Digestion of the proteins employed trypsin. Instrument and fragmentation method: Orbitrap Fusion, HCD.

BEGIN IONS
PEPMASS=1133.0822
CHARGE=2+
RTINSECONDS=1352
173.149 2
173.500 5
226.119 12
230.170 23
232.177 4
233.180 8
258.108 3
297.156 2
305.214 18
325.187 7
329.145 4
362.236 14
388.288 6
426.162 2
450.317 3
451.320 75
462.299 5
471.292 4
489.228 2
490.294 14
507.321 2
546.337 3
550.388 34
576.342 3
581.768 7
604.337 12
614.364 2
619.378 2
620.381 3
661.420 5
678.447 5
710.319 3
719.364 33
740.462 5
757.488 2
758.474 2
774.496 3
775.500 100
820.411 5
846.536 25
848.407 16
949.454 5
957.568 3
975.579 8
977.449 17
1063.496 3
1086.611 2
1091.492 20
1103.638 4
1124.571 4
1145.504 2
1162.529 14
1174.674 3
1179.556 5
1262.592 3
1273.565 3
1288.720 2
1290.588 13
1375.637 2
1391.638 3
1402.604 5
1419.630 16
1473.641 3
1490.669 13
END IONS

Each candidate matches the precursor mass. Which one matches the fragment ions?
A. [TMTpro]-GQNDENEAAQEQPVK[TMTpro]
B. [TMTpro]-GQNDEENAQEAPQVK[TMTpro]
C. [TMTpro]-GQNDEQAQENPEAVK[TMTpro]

B, [TMTpro]-GQNDEENAQEAPQVK[TMTpro].

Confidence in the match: 0.99
Fragment matches:
226.119,internal PQ
258.108,internal QE
297.156,internal APQ
305.214,cleaved tag
325.187,internal PQV
329.145,internal AQE
362.236,b1
451.320,y1
462.299,a2
490.294,b2
550.388,y2
576.342,a3
604.337,b3
661.420,y3-17
678.447,y3
719.364,b4
757.488,y4-18
758.474,y4-17
775.500,y4
820.411,a5
846.536,y5
848.407,b5
949.454,a6
957.568,y6-18
975.579,y6
977.449,b6
1063.496,a7
1086.611,y7-17
1091.492,b7
1103.638,y7
1124.571,precursor-17^2+
1145.504,b8-17
1162.529,b8
1174.674,y8
1262.592,a9
1273.565,b9-17
1288.720,y9
1290.588,b9
1391.638,a10
1402.604,b10-17
1419.630,b10
1473.641,b11-17
1490.669,b11